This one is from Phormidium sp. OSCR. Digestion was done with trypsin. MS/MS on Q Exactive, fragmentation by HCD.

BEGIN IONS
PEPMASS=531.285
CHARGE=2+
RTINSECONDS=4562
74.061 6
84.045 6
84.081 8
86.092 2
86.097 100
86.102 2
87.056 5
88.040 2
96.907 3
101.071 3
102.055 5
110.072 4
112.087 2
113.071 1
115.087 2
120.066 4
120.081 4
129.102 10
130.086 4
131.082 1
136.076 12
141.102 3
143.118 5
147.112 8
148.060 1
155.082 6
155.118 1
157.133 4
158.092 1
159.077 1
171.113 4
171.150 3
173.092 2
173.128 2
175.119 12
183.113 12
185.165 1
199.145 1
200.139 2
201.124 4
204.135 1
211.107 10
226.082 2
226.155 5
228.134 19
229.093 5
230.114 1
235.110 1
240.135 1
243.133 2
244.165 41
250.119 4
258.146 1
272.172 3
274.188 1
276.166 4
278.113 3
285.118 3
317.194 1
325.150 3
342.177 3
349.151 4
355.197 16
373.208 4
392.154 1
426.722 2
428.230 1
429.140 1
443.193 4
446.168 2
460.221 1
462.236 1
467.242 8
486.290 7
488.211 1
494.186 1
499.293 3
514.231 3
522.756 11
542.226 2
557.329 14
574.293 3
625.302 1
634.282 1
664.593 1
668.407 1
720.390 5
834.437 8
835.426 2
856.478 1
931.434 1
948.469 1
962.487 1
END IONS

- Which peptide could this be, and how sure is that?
  LNNYAIEPK
P(correct): 0.99

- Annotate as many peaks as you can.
  y1 (147.11), y2 (244.17), y3 (373.21), y4 (486.29), y5 (557.33), y6 (720.39), y7 (834.44), y8 (948.47), b2 (228.13), b3 (342.18), y1-H2O (129.10), y1-NH3 (130.09), y2-H2O (226.16), y3-H2O (355.20), b2-NH3 (211.11), b3-NH3 (325.15), b4-NH3 (488.21), a2 (200.14), int NN (229.09), int IE (243.13), int NY-CO (250.12), int NY (278.11), int NYA (349.15), int NNY (392.15), int NYAI (462.24), Imm-E-H2O (84.05), Imm-K-NH3 (84.08), Imm-L/I (86.10), Imm-N (87.06), Imm-E (102.06), Imm-Y (136.08)

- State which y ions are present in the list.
  y1, y2, y3, y4, y5, y6, y7 and y8.

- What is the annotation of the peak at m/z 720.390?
  You are looking at y6 at m/z 720.390, which corresponds to the last 6 residues (YAIEPK), charge 1+.

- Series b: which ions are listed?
  b2 and b3.